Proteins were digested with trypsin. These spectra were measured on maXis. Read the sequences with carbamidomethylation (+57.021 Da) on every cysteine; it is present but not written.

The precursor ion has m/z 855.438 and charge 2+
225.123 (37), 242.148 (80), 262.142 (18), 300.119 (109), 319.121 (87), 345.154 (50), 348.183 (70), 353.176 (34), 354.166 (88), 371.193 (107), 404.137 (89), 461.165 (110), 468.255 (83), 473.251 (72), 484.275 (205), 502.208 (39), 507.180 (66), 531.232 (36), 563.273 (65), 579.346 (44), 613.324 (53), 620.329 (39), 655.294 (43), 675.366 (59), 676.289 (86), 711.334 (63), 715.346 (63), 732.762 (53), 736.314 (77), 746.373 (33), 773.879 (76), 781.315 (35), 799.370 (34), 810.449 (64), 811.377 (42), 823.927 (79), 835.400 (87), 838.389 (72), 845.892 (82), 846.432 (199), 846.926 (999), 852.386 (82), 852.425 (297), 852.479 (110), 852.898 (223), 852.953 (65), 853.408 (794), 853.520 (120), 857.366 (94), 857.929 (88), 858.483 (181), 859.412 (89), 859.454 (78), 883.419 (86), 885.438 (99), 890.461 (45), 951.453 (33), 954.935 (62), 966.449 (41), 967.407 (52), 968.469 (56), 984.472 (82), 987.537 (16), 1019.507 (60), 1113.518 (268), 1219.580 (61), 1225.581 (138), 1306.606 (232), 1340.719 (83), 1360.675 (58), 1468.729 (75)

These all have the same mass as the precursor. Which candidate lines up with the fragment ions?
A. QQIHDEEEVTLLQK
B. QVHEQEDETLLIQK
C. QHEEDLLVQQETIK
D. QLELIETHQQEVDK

Choice D, QLELIETHQQEVDK. Matched b and y ions per candidate: 0 for A, 0 for B, 0 for C and 9 for D.

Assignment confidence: 0.99
Identified fragments:
parent-NH3++	846.926
y9+	1113.518
b4+	484.275
parent-H2O++	846.432
b3+	371.193
b3-NH3+	354.166
y7+	883.419
y8+	984.472
b2+	242.148
b13-NH3++	773.879
y12+	1468.729
b5-H2O+	579.346
y8-H2O+	966.449
b2-NH3+	225.123
b3-H2O+	353.176
y6+	746.373
y2+	262.142